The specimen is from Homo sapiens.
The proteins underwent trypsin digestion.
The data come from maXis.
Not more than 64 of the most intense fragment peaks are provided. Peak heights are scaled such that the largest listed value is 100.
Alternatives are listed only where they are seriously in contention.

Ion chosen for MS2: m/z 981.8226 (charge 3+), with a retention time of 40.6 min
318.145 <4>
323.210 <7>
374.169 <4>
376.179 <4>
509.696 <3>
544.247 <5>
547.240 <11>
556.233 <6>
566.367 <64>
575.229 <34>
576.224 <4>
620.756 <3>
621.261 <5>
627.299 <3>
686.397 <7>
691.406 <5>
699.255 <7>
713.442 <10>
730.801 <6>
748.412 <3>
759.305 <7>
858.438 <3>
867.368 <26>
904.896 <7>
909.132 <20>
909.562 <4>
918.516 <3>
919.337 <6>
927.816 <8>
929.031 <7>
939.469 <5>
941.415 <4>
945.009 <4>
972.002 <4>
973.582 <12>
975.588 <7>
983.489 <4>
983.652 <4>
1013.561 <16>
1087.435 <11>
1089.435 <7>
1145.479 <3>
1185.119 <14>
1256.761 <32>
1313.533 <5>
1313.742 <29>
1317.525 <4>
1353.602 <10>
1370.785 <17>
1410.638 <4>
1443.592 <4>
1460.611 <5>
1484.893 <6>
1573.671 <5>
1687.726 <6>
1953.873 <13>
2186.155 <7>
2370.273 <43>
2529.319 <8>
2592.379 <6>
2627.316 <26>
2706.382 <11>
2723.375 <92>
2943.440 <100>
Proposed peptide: YGPPC(+57.02)PSC(+57.02)PAPEFLGGPSVFLFPPKPK - almost certain, 99%
Formula: C140H203N31O35S2; Theoretical neutral mass: 2942.4499 Da; Precursor mass error: -1.3 ppm; Explained intensity: 48%; Measured neutral mass: 2942.446 Da
Annotation:
318.145 <4> <b3>
323.210 <7> <int(PPK)>
374.169 <4> <int(PEF)>
376.179 <4> <unknown>
509.696 <3> <unknown>
544.247 <5> <unknown>
547.240 <11> <unknown>
556.233 <6> <unknown>
566.367 <64> <y5>
575.229 <34> <b5>
576.224 <4> <unknown>
620.756 <3> <unknown>
621.261 <5> <unknown>
627.299 <3> <unknown>
686.397 <7> <unknown>
691.406 <5> <unknown>
699.255 <7> <int(PPC(+57.02)PSC(+57.02))>
713.442 <10> <y6>
730.801 <6> <unknown>
748.412 <3> <unknown>
759.305 <7> <b7>
858.438 <3> <unknown>
867.368 <26> <unknown>
904.896 <7> <unknown>
909.132 <20> <unknown>
909.562 <4> <unknown>
918.516 <3> <unknown>
919.337 <6> <b8>
927.816 <8> <unknown>
929.031 <7> <y17^2>
939.469 <5> <unknown>
941.415 <4> <unknown>
945.009 <4> <unknown>
972.002 <4> <unknown>
973.582 <12> <y8>
975.588 <7> <unknown>
983.489 <4> <unknown>
983.652 <4> <unknown>
1013.561 <16> <unknown>
1087.435 <11> <b10>
1089.435 <7> <unknown>
1145.479 <3> <unknown>
1185.119 <14> <y22^2>
1256.761 <32> <y11>
1313.533 <5> <b12>
1313.742 <29> <y12>
1317.525 <4> <unknown>
1353.602 <10> <unknown>
1370.785 <17> <y13>
1410.638 <4> <unknown>
1443.592 <4> <unknown>
1460.611 <5> <b13>
1484.893 <6> <unknown>
1573.671 <5> <b14>
1687.726 <6> <b16>
1953.873 <13> <unknown>
2186.155 <7> <unknown>
2370.273 <43> <unknown>
2529.319 <8> <unknown>
2592.379 <6> <unknown>
2627.316 <26> <unknown>
2706.382 <11> <y25-NH3>
2723.375 <92> <y25>
2943.440 <100> <unknown>